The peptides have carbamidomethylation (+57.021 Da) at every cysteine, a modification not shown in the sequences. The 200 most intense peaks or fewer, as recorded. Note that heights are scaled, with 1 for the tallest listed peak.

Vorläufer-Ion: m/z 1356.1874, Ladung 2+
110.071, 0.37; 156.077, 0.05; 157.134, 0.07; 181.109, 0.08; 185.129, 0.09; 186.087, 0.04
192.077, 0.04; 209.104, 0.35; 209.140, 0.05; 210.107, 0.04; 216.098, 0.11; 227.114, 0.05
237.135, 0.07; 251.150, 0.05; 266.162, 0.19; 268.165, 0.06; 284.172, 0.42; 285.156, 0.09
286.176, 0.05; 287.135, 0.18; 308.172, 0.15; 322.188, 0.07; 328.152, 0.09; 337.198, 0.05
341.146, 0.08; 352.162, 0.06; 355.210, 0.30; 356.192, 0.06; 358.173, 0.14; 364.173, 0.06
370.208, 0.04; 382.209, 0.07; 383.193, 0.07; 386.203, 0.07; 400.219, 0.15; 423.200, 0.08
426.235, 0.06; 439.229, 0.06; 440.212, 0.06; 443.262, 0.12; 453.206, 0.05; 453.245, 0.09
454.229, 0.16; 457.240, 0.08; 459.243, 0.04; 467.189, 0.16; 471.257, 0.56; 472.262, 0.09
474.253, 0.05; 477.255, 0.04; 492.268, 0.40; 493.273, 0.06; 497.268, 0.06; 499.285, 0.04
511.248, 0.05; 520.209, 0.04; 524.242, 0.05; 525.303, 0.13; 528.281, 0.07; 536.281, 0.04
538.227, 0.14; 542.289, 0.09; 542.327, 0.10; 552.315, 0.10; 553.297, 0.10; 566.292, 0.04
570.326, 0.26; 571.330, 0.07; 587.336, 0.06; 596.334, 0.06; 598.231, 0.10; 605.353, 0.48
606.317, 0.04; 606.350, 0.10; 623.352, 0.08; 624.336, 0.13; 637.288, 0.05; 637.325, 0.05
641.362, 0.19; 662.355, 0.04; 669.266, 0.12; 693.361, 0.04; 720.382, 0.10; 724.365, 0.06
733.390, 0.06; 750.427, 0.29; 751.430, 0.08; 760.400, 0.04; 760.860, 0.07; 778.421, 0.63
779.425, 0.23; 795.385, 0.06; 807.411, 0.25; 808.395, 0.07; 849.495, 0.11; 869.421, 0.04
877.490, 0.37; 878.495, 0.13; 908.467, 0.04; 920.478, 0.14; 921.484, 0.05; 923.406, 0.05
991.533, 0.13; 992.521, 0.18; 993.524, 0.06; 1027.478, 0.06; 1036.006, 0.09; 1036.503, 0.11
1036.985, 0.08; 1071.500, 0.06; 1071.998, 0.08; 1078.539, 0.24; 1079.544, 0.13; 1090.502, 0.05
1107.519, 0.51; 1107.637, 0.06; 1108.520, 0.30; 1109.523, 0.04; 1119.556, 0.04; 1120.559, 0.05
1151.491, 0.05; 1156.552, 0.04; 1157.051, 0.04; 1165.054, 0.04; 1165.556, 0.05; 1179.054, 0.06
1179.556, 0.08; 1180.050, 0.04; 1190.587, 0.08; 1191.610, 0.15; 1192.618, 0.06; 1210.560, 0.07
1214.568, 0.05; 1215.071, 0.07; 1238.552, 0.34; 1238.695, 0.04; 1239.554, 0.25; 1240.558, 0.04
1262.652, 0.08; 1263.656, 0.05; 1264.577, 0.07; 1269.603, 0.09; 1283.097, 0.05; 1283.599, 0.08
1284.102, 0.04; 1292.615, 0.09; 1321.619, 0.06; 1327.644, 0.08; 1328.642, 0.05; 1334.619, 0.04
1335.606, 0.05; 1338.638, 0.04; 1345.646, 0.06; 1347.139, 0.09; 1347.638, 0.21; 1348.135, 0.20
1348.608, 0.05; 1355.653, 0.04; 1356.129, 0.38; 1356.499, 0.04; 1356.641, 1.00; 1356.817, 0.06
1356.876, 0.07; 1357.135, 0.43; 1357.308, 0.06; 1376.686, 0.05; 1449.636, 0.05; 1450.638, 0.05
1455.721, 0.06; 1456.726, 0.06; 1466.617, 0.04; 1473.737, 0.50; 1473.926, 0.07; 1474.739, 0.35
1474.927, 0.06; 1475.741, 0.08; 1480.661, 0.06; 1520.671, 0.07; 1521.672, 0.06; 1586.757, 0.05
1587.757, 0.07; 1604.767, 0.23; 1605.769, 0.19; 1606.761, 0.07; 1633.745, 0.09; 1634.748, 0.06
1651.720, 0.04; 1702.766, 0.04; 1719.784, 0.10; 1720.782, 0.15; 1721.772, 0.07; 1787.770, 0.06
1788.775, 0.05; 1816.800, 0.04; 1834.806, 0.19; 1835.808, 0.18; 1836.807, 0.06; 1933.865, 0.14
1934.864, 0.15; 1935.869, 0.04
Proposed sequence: ALTNAVAHVDDMPNALSALSDLHAHK
P(correct): 99%
Also possible: none
Elemental formula: C116H187N35O38S
Cleavages seen: 17 of 25
Order taken from the database: A1-L2, D11-A15, L16-S17, A18-L19, H25-K26
Interpreted peaks: imm. H at 110.071, a2 at 157.134, int(AH-CO) at 181.109, b2 at 185.129, int(NA) at 186.087, int(AH) at 209.104, int(HV-CO) at 209.140, int(AH) isotope at 210.107, int(TN) at 216.098, int(HV) at 237.135, int(LH) at 251.150, y2-H2O at 266.162, b3-H2O at 268.165, y2 at 284.172, int(NAV) at 285.156, b3 at 286.176, int(TNA) at 287.135, int(VAH) at 308.172, int(LHA) at 322.188, y3-H2O at 337.198, int(HVD) at 352.162, y3 at 355.210, int(NAVA) at 356.192, b4-H2O at 382.209, b4-NH3 at 383.193, int(TNAV) at 386.203, b4 at 400.219, int(AHVD) at 423.200, a5 at 443.262, int(SDLH) at 453.206, b5-H2O at 453.245, b5-NH3 at 454.229, int(HVDD) at 467.189, b5 at 471.257, b5 isotope at 472.262, y4 at 492.268, y4 isotope at 493.273, a6 at 542.327, b6-H2O at 552.315, b6-NH3 at 553.297, b6 at 570.326, b6 isotope at 571.330, y5 at 605.353, b7-H2O at 623.352, b7-NH3 at 624.336, b7 at 641.362, y6 at 720.382, a8 at 750.427, a8 isotope at 751.430, b15++ at 760.860, b8 at 778.421, b8 isotope at 779.425, y7 at 807.411, b16-H2O++ at 808.395, a9 at 849.495, b9 at 877.490, b9 isotope at 878.495, y9 at 991.533, b10 at 992.521, b10 isotope at 993.524, y19++ at 1036.006, y19++ isotope at 1036.503

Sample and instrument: Sample organism: Homo sapiens. Conditions of this sample: clinical group: histologically normal; time: fetal; material: placenta; extract: basic reversed-phase peptide fractionation; method: basic reversed-phase fractionation, LTQ Orbitrap Elite; fraction: 13. Fragmentation by HCD.